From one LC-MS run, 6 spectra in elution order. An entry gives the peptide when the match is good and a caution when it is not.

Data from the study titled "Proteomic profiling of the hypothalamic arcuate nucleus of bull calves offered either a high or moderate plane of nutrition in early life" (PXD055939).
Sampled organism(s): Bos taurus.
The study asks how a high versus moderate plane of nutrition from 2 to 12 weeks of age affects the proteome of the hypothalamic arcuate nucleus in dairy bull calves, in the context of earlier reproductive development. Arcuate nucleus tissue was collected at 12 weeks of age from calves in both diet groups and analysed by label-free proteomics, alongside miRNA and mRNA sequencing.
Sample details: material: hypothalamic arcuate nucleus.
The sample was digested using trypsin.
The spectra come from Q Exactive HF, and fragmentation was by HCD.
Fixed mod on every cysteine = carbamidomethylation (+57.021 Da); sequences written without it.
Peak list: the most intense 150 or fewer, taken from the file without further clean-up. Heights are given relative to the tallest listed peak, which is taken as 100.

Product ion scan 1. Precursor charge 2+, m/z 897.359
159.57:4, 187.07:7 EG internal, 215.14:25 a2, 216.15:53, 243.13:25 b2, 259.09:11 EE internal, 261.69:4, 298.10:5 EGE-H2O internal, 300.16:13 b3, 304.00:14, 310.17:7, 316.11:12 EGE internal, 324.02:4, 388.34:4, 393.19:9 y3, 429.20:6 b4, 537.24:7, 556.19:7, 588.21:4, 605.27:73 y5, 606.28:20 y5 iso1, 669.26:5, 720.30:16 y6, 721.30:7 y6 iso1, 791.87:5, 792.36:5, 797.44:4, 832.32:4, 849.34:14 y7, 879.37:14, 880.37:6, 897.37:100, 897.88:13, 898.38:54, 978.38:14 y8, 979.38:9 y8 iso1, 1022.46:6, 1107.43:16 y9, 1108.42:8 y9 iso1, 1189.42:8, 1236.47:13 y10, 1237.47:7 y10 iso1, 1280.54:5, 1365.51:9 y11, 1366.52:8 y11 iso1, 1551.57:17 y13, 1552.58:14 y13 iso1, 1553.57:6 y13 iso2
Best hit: LEGEEEEEEDPDRSM
Posterior probability: 99%
Modifications: none
Cleavages seen: 10 of 14

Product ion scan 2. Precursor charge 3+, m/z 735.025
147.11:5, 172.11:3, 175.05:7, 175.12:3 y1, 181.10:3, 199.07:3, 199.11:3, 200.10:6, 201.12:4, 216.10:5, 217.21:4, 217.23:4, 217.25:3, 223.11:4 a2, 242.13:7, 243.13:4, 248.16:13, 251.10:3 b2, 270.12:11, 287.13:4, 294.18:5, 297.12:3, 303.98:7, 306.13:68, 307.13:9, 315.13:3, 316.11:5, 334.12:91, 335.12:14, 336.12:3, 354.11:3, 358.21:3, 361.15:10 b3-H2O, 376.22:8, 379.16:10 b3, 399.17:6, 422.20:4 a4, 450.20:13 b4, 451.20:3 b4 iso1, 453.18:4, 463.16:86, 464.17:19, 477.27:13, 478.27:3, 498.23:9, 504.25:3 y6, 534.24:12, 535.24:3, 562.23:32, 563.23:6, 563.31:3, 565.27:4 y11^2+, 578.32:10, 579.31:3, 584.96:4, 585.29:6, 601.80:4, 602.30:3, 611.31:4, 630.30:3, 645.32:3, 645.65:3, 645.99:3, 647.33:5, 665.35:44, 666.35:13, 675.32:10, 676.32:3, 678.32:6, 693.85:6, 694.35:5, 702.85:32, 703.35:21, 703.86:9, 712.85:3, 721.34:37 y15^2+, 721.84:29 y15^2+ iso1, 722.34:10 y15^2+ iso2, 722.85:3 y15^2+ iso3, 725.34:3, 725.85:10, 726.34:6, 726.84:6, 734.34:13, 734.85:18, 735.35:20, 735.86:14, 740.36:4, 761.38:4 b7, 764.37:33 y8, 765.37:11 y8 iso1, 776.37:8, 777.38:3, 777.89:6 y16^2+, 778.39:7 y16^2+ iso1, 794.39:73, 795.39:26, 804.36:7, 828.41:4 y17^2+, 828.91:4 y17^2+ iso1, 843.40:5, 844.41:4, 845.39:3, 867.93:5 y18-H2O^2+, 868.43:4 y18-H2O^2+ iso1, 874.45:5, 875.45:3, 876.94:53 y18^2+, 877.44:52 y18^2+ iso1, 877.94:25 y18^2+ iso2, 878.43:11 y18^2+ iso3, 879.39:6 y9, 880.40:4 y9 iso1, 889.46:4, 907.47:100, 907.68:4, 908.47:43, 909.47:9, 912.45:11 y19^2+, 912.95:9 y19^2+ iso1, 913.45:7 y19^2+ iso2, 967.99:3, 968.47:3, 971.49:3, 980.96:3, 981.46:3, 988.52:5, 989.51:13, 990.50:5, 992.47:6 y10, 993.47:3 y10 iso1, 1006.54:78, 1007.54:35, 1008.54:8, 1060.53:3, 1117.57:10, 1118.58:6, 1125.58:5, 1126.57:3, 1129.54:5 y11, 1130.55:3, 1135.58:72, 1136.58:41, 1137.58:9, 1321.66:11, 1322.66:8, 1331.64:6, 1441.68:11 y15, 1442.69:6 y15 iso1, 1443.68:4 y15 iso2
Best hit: YSQAPTLPSGAHLDPYGAGSGR via the M+1 peak
Posterior probability: 99%
Modifications: none
Cleavages seen: 12 of 21

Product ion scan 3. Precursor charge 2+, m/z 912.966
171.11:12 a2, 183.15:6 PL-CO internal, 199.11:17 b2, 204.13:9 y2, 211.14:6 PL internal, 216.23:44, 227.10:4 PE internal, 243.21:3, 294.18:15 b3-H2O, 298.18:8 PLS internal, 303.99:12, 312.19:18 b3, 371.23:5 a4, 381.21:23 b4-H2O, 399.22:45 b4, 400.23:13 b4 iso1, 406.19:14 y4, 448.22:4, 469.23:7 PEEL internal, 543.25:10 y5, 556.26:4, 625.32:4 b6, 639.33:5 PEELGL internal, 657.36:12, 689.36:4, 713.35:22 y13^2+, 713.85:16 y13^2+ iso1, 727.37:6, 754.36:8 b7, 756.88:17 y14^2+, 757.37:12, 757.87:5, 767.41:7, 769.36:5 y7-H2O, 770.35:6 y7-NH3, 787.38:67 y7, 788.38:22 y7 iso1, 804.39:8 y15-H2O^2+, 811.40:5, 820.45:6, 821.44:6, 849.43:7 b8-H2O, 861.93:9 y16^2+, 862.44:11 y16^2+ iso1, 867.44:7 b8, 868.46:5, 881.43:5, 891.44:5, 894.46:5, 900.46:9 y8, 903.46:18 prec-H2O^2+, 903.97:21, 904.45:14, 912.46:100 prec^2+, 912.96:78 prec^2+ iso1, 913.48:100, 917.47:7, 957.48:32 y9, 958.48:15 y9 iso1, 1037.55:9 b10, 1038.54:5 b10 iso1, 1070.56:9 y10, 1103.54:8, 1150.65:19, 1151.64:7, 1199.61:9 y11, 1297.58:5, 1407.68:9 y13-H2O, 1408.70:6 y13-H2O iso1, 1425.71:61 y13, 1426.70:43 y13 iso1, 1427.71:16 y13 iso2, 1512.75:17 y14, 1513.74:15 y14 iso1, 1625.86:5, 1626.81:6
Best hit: TPLSPEELGLPFHSDGK via the M+1 peak
Posterior probability: 99%
Modifications: none
Cleavages seen: 12 of 16

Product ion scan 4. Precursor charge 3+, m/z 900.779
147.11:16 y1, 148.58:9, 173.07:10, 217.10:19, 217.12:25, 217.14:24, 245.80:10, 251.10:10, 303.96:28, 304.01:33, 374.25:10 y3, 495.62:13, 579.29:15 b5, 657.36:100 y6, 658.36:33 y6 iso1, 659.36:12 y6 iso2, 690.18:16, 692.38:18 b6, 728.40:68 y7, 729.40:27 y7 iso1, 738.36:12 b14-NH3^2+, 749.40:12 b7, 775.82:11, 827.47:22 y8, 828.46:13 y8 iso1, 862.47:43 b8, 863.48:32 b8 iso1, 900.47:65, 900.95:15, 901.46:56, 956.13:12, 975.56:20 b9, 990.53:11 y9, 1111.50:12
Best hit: HNVEVLGILSDDAETDYVAPGENLK via the M+2 peak
Posterior probability: 90%
Modifications: none
Cleavages seen: 11 of 24

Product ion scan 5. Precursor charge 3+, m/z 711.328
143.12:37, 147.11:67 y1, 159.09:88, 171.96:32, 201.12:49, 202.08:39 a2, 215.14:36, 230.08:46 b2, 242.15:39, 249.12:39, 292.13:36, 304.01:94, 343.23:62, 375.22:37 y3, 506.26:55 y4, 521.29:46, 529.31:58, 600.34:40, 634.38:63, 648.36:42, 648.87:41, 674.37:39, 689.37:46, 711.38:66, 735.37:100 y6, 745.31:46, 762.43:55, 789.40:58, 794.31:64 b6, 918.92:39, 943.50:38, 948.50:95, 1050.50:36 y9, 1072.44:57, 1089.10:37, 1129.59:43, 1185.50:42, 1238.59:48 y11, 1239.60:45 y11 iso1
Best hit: NDLCQYVTSSDLTQMLDK via the M+1 peak
Posterior probability: 90%
Modifications: only the fixed ones
Cleavages seen: 8 of 17

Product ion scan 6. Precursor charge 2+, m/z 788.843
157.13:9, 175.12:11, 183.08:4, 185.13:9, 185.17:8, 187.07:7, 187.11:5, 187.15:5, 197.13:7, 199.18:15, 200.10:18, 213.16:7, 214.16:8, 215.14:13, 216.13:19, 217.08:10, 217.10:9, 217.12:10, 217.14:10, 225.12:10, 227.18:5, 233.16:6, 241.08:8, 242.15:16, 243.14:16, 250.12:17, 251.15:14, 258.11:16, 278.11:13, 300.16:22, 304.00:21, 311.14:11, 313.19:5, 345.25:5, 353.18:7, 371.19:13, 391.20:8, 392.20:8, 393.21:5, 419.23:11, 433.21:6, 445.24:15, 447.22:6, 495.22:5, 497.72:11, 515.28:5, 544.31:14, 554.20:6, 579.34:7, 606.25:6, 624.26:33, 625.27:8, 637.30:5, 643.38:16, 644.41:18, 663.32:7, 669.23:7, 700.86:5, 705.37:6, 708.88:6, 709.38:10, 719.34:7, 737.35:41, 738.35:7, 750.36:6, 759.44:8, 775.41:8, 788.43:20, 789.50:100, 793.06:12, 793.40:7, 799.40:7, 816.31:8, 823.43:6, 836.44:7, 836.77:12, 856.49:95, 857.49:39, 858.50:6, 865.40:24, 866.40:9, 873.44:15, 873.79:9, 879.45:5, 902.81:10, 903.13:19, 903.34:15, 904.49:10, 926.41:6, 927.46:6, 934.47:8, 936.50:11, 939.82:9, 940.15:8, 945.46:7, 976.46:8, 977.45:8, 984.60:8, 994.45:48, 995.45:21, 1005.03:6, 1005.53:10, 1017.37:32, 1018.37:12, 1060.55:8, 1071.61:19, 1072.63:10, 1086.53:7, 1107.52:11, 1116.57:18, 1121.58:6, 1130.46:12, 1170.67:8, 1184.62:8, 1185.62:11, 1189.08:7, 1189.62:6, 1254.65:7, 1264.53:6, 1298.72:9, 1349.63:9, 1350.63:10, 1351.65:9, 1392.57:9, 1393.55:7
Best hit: not identified